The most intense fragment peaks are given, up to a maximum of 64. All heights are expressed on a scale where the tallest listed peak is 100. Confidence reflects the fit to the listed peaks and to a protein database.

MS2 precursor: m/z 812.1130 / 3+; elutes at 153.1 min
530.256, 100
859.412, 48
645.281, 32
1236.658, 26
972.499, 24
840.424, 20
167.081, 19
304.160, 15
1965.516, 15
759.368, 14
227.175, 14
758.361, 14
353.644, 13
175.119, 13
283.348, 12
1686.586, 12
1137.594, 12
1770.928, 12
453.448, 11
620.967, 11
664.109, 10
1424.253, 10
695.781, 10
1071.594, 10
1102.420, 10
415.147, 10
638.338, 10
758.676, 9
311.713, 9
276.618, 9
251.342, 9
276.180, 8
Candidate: WPSDLLQPSLVILLTLDPEER [confident]
Error: +0.7 ppm | Explained intensity: 58% | Bond coverage: 10 of 20 | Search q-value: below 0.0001 | Protein: UMP-CMP kinase 2, mitochondrial (cmpk2, A0A8C4NXA0) | Position in protein: 333-353 | Protein's organism: Dicentrarchus labrax | Measured neutral mass: 2433.317 Da
Ion assignments:
530.256, 100 (y4)
859.412, 48 (y7)
645.281, 32 (y5)
1236.658, 26 (b11)
972.499, 24 (y8)
840.424, 20 (b7)
167.081, 19 (none)
304.160, 15 (y2)
1965.516, 15 (none)
759.368, 14 (none)
227.175, 14 (internal LL)
758.361, 14 (y6)
353.644, 13 (none)
175.119, 13 (y1)
283.348, 12 (none)
1686.586, 12 (none)
1137.594, 12 (b10)
1770.928, 12 (none)
453.448, 11 (none)
620.967, 11 (none)
664.109, 10 (none)
1424.253, 10 (none)
695.781, 10 (none)
1071.594, 10 (none)
1102.420, 10 (none)
415.147, 10 (none)
638.338, 10 (none)
758.676, 9 (none)
311.713, 9 (none)
276.618, 9 (none)
251.342, 9 (none)
276.180, 8 (none)

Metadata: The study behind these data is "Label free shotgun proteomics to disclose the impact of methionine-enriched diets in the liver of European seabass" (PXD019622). The sample under study is from Dicentrarchus labrax. Sample conditions: material: liver; time: 85 days of feeding. The digestion used trypsin. The spectra were recorded on Q Exactive.